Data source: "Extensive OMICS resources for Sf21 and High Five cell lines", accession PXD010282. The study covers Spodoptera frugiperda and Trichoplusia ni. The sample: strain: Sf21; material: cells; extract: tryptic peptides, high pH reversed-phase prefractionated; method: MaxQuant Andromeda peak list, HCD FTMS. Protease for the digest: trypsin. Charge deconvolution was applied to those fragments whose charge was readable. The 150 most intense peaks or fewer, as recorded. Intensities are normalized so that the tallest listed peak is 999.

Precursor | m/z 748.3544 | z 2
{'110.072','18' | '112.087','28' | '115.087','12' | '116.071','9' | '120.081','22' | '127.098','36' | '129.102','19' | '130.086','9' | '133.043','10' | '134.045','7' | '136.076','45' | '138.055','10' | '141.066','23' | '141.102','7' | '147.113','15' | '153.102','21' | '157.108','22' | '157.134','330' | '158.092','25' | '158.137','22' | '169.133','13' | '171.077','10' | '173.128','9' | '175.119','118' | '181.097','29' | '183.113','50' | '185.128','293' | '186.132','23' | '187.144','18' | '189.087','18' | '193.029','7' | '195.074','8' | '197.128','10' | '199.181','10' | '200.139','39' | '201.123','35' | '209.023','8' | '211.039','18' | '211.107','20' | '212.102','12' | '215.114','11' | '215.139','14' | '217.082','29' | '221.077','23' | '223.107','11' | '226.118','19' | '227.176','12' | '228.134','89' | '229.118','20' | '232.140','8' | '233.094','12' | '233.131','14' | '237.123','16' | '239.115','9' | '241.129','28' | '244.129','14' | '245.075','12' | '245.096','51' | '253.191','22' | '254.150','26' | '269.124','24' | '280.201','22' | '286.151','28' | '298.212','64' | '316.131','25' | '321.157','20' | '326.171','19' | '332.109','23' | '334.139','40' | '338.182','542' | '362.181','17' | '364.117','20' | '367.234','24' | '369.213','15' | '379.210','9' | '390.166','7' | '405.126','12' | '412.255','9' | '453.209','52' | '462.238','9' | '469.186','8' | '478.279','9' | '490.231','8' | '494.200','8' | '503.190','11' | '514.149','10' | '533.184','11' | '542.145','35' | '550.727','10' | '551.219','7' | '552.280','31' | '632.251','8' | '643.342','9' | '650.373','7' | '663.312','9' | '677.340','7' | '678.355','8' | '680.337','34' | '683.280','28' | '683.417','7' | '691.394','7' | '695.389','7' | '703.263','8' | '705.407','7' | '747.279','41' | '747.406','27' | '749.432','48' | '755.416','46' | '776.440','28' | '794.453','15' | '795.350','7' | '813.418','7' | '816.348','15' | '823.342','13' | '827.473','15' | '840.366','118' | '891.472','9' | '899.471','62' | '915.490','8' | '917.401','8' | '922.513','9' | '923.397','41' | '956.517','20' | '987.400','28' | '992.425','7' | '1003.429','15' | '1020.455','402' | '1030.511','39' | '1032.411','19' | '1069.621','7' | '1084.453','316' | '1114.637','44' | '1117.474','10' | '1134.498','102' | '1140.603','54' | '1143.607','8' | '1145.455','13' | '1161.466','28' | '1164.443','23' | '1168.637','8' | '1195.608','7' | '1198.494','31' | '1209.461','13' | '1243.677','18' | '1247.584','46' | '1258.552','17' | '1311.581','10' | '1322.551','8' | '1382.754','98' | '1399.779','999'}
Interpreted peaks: y1 at 175.119, y2 at 338.182, y3 at 453.209, y4 at 552.280, y5 at 680.337, y6 at 840.366, y7 at 987.400, y7²⁺ at 494.200, y8 at 1084.453, y9 at 1198.494, y10 at 1311.581, b2 at 185.128, b3 at 298.212, b4 at 412.255, y1-H2O at 157.108, y1-NH3 at 158.092, y2-NH3 at 321.157, y5-NH3 at 663.312, y6-NH3 at 823.342, y8-CH4SO at 1020.455, y9-CH4SO at 1134.498, y10-CH4SO at 1247.584, b3-H2O at 280.201, a2 at 157.134, int. PM(+15.99)C(+57.02) at 405.126, int. C(+57.02)QVD at 503.190, int. PM(+15.99)C(+57.02)Q at 533.184, int. PM(+15.99)C(+57.02)QV at 632.251, int. PM(+15.99)C(+57.02)QVD at 747.279, imm. R-NH3 at 112.087, imm. C(cam) at 133.043, imm. Y at 136.076, a2 M+1 at 158.137, b2 M+1 at 186.132
Candidate peptides:
1. AILNPM(+15.99)C(+57.02)QVDYR	99%
Modified residues: oxidation on M6 and carbamidomethylation on C7
Precursor mass error: -1.1 ppm
Intensity explained: 47%
Observed mass: 1494.694 Da